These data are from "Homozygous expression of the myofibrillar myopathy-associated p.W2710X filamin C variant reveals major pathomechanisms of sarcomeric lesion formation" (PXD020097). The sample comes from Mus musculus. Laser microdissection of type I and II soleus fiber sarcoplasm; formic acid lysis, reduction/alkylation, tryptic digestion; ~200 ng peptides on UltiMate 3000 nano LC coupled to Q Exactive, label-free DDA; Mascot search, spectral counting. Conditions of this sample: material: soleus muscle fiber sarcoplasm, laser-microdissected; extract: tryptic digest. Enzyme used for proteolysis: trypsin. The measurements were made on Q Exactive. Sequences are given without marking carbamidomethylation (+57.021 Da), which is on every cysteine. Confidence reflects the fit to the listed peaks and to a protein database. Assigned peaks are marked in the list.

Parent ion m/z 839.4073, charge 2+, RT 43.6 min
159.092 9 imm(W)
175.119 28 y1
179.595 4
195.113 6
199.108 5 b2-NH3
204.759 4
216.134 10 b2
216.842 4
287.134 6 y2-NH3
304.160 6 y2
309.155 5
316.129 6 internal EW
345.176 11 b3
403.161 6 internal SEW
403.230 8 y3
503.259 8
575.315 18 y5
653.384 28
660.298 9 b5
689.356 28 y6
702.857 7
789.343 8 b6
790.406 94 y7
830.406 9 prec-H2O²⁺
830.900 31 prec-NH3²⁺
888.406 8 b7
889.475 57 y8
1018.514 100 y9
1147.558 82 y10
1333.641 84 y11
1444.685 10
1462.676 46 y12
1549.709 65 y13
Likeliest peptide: KSEWEEVTNTAVER - 0.99
Mods: none | Elemental formula: C71H112N20O27 | Backbone bonds with an ion: 12 of 13 | From protein: Titin (Ttn, A2ASS6) | Position in protein: 17332-17345 | Observed mass: 1676.800 Da | Residues the ladder does not order: T10-A11